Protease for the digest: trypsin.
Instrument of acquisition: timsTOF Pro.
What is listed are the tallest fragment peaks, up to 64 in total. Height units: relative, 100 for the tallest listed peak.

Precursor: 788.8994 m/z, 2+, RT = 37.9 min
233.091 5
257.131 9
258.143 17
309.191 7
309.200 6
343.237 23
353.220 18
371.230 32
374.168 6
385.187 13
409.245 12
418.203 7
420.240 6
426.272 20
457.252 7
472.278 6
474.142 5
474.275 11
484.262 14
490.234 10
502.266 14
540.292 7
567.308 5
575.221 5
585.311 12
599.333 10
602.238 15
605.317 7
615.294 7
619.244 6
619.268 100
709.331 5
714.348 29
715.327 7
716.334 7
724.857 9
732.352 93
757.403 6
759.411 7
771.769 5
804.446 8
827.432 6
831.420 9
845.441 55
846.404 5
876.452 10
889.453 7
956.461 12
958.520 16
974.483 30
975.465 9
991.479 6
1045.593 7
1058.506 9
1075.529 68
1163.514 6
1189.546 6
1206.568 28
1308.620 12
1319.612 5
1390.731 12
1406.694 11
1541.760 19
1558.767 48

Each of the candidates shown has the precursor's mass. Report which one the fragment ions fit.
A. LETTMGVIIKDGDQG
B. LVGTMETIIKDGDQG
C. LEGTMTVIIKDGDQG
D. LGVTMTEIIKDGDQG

Answer D: LGVTMTEIIKDGDQG. For the b and y ions, the match counts are 4 for A, 8 for B, 4 for C and 10 for D.

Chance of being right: 99%
Fragment matches:
- 258.143: GVT internal
- 353.220: b4-H2O
- 371.230: b4
- 474.142: y5-NH3
- 474.275: a5
- 484.262: b5-H2O
- 502.266: b5
- 585.311: b6-H2O
- 602.238: y6-NH3
- 619.268: y6
- 714.348: b7-H2O
- 715.327: y7-NH3
- 732.352: b7
- 827.432: b8-H2O
- 845.441: b8
- 956.461: y9-H2O
- 958.520: b9
- 974.483: y9
- 1058.506: y10-NH3
- 1075.529: y10
- 1189.546: y11-NH3
- 1206.568: y11
- 1406.694: y13